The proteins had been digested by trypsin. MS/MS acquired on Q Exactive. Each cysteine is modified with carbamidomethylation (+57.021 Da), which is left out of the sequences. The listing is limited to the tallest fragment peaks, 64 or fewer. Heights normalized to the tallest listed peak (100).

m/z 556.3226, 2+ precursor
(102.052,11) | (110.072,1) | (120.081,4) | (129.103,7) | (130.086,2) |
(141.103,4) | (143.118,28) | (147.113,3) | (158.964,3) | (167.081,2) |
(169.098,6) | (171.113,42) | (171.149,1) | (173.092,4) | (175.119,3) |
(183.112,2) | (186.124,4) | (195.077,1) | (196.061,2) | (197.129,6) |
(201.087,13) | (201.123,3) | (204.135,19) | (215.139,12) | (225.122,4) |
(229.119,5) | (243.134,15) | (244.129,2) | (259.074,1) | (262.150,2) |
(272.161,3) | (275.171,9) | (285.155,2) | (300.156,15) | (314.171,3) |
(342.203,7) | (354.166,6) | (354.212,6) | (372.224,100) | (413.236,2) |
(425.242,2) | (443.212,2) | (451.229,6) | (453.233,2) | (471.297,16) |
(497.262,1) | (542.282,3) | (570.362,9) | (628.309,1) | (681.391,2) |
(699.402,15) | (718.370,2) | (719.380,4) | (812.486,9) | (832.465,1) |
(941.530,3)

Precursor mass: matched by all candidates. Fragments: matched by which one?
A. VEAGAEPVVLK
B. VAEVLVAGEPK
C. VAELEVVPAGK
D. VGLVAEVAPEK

C
b and y ions matched in the spectrum: 4 for A, 5 for B, 13 for C and 2 for D.

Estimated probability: 0.99
Labelled peaks: y1 (147.113), y2 (204.135), y3 (275.171), y4 (372.224), y5 (471.297), y6 (570.362), y7 (699.402), y8 (812.486), y9 (941.530), b2 (171.113), b3 (300.156), b4 (413.236), b5 (542.282), y1-H2O (129.103), y1-NH3 (130.086), y2-H2O (186.124), y4-H2O (354.212), y7-H2O (681.391), a2 (143.118), a3 (272.161), internal PA-CO (141.103), internal PA (169.098), internal AE-CO (173.092), internal VP (197.129), internal AE (201.087), internal EV-CO (201.123), internal EL-CO (215.139), internal EL-H2O (225.122), internal EV (229.119), internal EL (243.134), internal AEL (314.171), internal LEV (342.203), internal EVVP (425.242), internal AELE (443.212)